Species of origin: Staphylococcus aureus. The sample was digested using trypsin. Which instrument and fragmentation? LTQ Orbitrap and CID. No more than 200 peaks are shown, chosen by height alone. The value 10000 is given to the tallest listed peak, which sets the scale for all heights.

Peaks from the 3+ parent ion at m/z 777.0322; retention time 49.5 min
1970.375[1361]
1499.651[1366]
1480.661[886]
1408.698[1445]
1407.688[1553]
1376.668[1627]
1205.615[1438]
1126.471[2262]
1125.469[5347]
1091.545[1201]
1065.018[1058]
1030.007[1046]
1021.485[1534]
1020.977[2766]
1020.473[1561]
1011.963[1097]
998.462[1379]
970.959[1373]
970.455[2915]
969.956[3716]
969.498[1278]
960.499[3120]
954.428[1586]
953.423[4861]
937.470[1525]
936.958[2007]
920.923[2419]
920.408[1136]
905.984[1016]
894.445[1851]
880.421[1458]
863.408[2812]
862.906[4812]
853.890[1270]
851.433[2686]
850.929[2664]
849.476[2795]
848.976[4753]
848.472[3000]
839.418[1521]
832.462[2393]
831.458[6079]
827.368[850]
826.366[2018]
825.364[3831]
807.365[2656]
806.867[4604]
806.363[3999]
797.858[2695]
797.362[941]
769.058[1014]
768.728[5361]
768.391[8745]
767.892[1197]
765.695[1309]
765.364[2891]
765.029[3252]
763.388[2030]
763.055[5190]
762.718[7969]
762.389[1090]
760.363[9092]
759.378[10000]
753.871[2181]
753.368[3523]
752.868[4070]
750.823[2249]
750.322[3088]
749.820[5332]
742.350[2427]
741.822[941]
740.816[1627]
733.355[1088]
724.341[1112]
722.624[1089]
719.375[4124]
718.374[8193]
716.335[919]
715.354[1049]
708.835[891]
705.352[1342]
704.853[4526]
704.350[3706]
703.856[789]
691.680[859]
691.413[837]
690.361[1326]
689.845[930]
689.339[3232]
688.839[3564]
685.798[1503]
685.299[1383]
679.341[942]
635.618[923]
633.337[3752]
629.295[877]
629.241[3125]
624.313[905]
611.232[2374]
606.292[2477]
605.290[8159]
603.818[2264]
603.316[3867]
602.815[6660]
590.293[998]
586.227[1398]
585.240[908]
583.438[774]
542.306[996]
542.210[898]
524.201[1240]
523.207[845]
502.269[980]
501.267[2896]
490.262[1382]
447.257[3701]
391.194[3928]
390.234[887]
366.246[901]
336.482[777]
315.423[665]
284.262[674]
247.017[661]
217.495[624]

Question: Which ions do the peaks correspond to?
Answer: 391.194 (y3 +TDR), 490.262 (y4 +V), 605.290 (y5 +D), 718.374 (y6 +L), 831.458 (y7 +I), 960.499 (y8 +E), 602.815 (y10(2+) +PF), 1376.668 (y12 +N[Deamidated]G), 688.839 (y12(2+)), 752.868 (y13(2+) +Q), 850.929 (y15(2+) +PV), 894.445 (y16(2+) +S), 542.210 (b5), 629.241 (b6 +S), 825.364 (b8 +PV), 953.423 (b9 +Q), 1125.469 (b11 +N[Deamidated]G), 524.201 (b5-H2O), 611.232 (b6-H2O), 603.316 (y10(2+) isotope), 603.818 (y10(2+) 2nd isotope), 606.292 (y5 isotope), 689.339 (y12(2+) isotope), 689.845 (y12(2+) 2nd isotope), 719.375 (y6 isotope), 753.368 (y13(2+) isotope), 753.871 (y13(2+) 2nd isotope), 826.366 (b8 isotope), 827.368 (b8 2nd isotope), 832.462 (y7 isotope), 851.433 (y15(2+) isotope), 954.428 (b9 isotope), 1126.471 (b11 isotope)

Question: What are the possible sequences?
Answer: EPEADSPVQN[Deamidated]GPFEILDVTDR
Match confidence: 95%
Close rivals: none

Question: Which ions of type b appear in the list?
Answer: b5, b6, b8, b9 and b11.